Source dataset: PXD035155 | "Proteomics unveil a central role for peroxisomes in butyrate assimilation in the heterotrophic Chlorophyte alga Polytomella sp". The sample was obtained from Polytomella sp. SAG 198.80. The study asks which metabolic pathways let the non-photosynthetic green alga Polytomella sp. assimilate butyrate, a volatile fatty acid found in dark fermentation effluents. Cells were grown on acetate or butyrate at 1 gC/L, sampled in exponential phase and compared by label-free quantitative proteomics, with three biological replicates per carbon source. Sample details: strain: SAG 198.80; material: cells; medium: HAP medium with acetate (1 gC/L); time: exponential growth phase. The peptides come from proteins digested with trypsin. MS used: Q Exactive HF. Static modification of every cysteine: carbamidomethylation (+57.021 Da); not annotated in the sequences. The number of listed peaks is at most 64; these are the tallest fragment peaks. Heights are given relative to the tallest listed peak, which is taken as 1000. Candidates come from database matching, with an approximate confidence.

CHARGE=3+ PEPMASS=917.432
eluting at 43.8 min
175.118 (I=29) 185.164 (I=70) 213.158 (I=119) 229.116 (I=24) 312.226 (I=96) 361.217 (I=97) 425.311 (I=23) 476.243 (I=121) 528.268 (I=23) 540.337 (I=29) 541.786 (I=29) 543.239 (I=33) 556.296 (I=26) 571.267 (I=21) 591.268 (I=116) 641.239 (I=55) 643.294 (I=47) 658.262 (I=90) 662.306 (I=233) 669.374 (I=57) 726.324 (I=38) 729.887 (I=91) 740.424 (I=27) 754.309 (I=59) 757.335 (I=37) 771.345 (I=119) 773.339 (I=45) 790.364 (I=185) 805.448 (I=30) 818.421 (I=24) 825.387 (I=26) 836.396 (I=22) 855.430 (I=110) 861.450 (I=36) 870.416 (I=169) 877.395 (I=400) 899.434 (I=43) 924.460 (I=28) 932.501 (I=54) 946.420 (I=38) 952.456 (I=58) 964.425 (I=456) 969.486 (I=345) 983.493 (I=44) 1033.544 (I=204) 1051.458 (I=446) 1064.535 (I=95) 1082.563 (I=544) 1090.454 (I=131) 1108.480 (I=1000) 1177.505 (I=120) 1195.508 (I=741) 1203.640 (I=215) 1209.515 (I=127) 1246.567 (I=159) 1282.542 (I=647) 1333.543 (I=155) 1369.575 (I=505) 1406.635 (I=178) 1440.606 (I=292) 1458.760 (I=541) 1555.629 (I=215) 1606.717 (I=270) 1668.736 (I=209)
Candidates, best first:
1) VIVLDEADNILDASSSGSSSQADDSVR, near certain, 99%
Elemental formula: C111H184N32O49
Calculated monoisotopic mass: 2749.2890 Da
Share of listed intensity explained: 69%
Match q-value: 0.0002
From protein: RNA helicase (PPAR00522_LOCUS22734, A0A7S0YU80)
Position in protein: 187-213
Peak labels: 175.118 y1; 185.164 a2; 213.158 b2; 229.116 LD internal; 312.226 b3; 361.217 y3; 425.311 b4; 476.243 y4; 540.337 b5; 591.268 y5; 662.306 y6; 669.374 b6; 773.339 y7-17; 790.364 y7; 855.430 b8; 877.395 y8; 946.420 y9-18; 952.456 b9-17; 964.425 y9; 969.486 b9; 1051.458 y10; 1082.563 b10; 1108.480 y11; 1177.505 y12-18; 1195.508 y12; 1282.542 y13; 1369.575 y14; 1440.606 y15; 1555.629 y16; 1668.736 y17